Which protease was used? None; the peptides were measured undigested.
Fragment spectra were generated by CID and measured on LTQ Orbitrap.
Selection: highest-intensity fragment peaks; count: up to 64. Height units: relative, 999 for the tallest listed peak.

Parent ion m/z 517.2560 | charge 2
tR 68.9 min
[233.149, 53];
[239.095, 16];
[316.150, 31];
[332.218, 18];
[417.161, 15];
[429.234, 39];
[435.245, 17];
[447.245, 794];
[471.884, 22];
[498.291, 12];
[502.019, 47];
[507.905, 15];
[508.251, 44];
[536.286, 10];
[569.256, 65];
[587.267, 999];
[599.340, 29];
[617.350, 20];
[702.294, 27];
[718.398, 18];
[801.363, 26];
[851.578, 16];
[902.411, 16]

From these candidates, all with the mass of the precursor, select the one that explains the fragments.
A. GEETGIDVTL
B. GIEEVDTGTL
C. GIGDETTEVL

A
Matched b and y ions stand at 10 for A, 3 for B and 1 for C.

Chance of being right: 0.99
Assignments: 233.149 y2, 332.218 y3, 447.245 y4, 617.350 y6, 718.398 y7, 417.161 b4, 587.267 b6, 702.294 b7, 801.363 b8, 902.411 b9, 429.234 y4-H2O, 599.340 y6-H2O, 569.256 b6-H2O, 508.251 precursor-H2O++, 316.150 int. DVT